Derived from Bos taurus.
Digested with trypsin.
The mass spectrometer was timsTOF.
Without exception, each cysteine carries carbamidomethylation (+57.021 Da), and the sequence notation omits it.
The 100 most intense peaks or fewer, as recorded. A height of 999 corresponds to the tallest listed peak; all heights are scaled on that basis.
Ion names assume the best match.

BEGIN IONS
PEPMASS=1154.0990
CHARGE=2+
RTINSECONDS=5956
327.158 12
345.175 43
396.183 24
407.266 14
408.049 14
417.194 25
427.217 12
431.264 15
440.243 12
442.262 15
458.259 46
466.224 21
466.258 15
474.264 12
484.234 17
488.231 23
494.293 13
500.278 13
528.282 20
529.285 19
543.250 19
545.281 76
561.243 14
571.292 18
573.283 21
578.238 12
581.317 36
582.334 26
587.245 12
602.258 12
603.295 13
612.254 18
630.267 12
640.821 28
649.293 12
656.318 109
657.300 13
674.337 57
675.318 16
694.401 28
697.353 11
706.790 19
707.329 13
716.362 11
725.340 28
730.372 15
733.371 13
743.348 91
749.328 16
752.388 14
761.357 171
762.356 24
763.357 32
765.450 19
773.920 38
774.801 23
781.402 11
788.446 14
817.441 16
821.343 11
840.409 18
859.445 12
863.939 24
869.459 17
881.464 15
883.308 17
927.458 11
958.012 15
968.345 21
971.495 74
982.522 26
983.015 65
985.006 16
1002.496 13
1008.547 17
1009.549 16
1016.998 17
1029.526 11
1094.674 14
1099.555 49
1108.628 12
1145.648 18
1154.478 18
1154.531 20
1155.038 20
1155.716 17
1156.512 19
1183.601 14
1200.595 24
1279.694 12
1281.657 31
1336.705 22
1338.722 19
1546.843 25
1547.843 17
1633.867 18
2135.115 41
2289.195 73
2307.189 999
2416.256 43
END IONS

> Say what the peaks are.
y3 +FLK = 407.27 | y4 +S = 494.29 | y5 +S = 581.32 | y6 +L = 694.40 | y7 +A = 765.45 | y9 +QD = 1008.55 | y12 +ATV = 1279.69 | y13 +G = 1336.71 | y15 +PL = 1546.84 | y15^2+ = 773.92 | y16 +S = 1633.87 | y16^2+ = 817.44 | y21 = 2135.12 | b4 = 345.18 | b5 +L = 458.26 | b6 +S = 545.28 | b7 +E = 674.34 | b8 +S = 761.36 | b10 +PL = 971.50 | b12 +GA = 1099.56 | b13 +T = 1200.60 | b5-18 = 440.24 | b7-18 = 656.32 | b8-18 = 743.35 | b9-18 = 840.41 | b14-18 = 1281.66 | a8 = 733.37 | precursor = 2307.19 | internal-LSES = 417.19 | internal-ESPL = 427.22 | b8 13C = 762.36 | y9 13C = 1009.55 | y15 13C = 1547.84

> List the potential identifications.
  TATALSESPLGATVQDALSSFLK 0.99

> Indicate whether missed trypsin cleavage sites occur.
Missed sites: 0.

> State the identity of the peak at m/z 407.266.
The ion y3 accounts for m/z 407.266: the last 3 residues (FLK), charge 1+.